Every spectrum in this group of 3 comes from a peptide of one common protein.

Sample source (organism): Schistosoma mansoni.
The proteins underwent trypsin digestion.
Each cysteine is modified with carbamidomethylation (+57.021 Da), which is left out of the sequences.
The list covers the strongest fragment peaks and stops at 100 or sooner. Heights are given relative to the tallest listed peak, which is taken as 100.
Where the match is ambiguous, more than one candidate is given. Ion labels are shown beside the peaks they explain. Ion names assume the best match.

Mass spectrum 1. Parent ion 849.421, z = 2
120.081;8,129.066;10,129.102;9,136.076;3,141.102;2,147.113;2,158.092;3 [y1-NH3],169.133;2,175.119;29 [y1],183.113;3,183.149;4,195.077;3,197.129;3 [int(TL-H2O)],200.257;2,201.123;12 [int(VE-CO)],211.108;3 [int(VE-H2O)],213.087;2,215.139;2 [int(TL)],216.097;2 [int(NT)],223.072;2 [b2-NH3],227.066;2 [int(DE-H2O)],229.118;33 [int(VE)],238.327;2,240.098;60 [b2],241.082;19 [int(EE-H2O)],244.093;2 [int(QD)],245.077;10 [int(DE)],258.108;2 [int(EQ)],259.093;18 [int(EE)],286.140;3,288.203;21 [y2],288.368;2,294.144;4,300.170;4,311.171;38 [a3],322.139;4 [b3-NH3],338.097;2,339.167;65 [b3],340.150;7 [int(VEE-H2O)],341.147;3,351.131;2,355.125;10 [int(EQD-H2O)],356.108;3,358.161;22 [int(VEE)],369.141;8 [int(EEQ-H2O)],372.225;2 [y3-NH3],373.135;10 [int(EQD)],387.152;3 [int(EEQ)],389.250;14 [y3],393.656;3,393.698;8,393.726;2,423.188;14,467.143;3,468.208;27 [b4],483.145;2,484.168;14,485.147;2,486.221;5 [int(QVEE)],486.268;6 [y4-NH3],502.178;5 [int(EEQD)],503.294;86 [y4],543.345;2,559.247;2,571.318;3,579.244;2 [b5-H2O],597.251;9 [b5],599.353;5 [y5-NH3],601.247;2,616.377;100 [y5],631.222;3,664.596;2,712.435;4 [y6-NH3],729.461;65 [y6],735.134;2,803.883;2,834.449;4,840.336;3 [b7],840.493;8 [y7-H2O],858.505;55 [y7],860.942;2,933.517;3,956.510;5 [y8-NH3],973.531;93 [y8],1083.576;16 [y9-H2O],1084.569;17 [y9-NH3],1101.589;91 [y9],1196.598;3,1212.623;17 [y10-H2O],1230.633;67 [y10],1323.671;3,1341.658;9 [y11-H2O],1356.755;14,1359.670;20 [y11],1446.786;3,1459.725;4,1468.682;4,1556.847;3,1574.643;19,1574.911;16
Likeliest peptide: [Gln->pyro-Glu]-QQVEEQDEIINTLR
Conf.: near certain, 99%

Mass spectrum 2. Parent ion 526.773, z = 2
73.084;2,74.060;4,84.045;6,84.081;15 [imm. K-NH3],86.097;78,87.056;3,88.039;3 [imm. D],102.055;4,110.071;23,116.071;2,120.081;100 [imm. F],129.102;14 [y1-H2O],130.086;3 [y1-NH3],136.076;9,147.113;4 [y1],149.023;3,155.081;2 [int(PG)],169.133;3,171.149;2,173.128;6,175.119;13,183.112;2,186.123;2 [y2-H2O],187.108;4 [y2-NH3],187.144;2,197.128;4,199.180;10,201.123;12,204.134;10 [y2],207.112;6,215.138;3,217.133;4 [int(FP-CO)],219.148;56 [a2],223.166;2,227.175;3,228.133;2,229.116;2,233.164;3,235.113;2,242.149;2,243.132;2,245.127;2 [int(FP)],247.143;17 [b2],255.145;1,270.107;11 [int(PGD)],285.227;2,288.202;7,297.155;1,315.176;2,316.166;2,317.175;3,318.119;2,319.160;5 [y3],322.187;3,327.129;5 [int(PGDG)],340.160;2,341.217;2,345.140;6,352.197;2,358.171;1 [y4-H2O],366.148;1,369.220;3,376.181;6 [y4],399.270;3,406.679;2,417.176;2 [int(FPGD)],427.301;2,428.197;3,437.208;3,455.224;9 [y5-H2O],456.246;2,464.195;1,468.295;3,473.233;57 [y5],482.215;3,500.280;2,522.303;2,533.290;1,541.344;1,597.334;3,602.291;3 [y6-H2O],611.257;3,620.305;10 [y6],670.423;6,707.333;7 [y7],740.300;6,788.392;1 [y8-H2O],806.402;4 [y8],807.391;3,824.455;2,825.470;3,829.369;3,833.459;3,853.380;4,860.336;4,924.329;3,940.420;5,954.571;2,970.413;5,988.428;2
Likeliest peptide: FVVSFPGDGK
Conf.: near certain, 99%
Likely also present: LLNIEVPPR, charge 2, m/z 525.82; its peaks: y1 175.119, b2 227.175, b3 341.217, y4 468.295, y5 597.334, y7 824.455

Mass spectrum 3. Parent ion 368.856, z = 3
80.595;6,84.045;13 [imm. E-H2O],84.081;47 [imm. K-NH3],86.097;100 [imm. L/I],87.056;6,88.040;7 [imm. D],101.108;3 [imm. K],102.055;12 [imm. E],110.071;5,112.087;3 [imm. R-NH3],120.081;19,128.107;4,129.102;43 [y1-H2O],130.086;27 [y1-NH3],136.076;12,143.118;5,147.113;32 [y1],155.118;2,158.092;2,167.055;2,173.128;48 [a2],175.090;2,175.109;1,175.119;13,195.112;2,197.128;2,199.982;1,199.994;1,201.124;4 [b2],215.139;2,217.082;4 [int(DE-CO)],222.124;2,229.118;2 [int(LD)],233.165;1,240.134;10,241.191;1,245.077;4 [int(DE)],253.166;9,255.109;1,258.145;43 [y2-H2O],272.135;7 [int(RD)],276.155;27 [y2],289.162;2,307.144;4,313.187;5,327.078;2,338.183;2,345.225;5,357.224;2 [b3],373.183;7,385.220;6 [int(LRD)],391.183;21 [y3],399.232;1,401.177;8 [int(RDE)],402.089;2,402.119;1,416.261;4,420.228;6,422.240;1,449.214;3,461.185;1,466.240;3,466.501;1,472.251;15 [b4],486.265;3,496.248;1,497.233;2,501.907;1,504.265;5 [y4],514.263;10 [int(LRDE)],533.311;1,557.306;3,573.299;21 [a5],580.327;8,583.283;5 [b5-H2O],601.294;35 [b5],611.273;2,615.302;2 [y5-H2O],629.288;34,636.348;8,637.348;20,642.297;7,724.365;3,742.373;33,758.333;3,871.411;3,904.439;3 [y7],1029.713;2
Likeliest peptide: SLRDELDEK
Conf.: near certain, 99%

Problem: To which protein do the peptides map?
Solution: Kinesin heavy chain (A0A3Q0KBF8).

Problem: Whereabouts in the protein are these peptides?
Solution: FVVSFPGDGK (25-34), QQVEEQDEIINTLR (479-492), SLRDELDEK (747-755).

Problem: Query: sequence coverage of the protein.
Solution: 33/1040 residues (3%).